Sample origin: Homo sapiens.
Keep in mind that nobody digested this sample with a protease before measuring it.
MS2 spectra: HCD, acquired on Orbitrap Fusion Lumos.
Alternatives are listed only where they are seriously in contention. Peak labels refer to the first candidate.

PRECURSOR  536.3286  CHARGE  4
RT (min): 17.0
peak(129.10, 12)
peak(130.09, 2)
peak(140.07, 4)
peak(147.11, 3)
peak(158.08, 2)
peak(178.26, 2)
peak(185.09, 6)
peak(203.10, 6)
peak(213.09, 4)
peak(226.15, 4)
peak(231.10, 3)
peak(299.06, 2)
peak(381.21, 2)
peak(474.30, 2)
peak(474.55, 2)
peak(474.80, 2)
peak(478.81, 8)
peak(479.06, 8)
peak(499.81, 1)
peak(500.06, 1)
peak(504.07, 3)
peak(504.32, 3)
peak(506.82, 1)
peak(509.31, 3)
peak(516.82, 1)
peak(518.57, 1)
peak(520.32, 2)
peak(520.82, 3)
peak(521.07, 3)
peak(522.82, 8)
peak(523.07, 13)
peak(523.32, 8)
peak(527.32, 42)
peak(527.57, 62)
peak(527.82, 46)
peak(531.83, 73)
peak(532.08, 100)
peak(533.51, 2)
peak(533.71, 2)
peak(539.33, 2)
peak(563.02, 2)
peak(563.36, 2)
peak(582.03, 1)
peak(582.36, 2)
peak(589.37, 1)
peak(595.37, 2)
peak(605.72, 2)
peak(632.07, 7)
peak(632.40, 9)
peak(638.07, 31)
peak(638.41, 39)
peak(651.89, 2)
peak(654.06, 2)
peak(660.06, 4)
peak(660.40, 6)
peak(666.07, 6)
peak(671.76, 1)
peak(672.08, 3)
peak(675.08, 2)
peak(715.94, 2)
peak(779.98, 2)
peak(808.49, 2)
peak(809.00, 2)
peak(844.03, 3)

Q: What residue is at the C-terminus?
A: Lysine, symbol K.

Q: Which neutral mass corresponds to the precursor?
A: Neutral mass = 4 × (m/z − 1.00728) = 2141.285 Da.

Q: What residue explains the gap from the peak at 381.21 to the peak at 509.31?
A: Gap: 128.10 | Match: lysine (K) | Residue mass: 128.09

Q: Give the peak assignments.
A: 147.11 y1 +K, 381.21 y3 +SF, 509.31 y4 +K, 651.89 y10(2+), 715.94 y11(2+) +K, 779.98 y12(2+) +K, 520.32 y12(3+), 844.03 y13(2+) +K, 563.02 y13(3+), 605.72 y14(3+) +K, 638.07 y15(3+) +P, 478.81 y15(4+), 671.76 y16(3+) +T, 504.07 y16(4+), 231.10 b2 +ET, 666.07 b16(3+), 129.10 y1-H2O, 130.09 y1-NH3, 213.09 b2-H2O, 808.49 b13-H2O(2+), 203.10 a2, 531.83 precursor-H2O(4+), 532.08 precursor-NH3(4+), 226.15 internal PK, 479.06 y15(4+) M+1, 504.32 y16(4+) M+1, 563.36 y13(3+) M+1, 638.41 y15(3+) M+1, 809.00 b13-H2O(2+) M+1

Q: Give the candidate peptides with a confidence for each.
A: ETPKKKKKRFSFKKSFK 99%